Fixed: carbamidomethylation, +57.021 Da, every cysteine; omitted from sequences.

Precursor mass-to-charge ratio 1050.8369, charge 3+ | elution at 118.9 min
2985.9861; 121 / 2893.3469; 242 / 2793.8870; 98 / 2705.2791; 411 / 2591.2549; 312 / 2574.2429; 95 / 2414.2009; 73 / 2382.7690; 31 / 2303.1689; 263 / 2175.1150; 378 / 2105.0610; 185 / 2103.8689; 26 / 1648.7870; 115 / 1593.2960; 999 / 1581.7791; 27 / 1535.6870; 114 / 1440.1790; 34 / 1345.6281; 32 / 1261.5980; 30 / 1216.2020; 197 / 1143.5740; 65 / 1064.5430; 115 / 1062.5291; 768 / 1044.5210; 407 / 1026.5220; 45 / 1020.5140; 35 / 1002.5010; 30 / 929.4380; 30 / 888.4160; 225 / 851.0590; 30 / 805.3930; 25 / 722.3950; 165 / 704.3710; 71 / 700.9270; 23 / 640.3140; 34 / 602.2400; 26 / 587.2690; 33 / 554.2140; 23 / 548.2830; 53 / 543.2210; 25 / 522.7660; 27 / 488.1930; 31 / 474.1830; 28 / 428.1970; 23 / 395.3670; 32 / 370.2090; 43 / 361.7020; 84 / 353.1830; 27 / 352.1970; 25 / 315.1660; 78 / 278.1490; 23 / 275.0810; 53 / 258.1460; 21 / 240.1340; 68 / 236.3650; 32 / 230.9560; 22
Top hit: GSLGMNCQQALQTLIQETDPGADYRIDR, probability 0.90
Modifications: only the fixed ones
Theoretical neutral mass: 3149.4870 Da
Explained intensity: 61%
Cleavages seen: 10 of 27
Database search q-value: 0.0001
Protein match: Golgi apparatus protein 1 (Glg1, Q62638)
Location: 466-493
Protein's organism: Rattus norvegicus
Neutral mass: 3149.489 Da
Identified fragments: {"b3-H2O": 240.1340, "b3": 258.1460, "internal NC": 275.0810, "b4": 315.1660, "y5-NH3++": 353.1830, "y5++": 361.7020, "b5-H2O": 428.1970, "internal QETD": 474.1830, "internal CQQA": 488.1930, "y9-H2O++": 522.7660, "b6-NH3": 543.2210, "internal DYRI": 548.2830, "y5-H2O": 704.3710, "y5": 722.3950, "y9-H2O": 1044.5210, "y9": 1062.5291, "y20-NH3++": 1143.5740, "y11-NH3": 1261.5980, "y13": 1535.6870, "y14": 1648.7870, "y19": 2175.1150, "y20": 2303.1689, "y21-NH3": 2414.2009, "y22-NH3": 2574.2429, "y22": 2591.2549, "y23": 2705.2791, "y25": 2893.3469}

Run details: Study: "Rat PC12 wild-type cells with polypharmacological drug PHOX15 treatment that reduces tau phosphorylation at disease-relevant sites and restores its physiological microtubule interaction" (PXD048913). The sample analysed here came from Rattus norvegicus. The enzyme used for digestion was trypsin. Spectra were acquired on Q Exactive.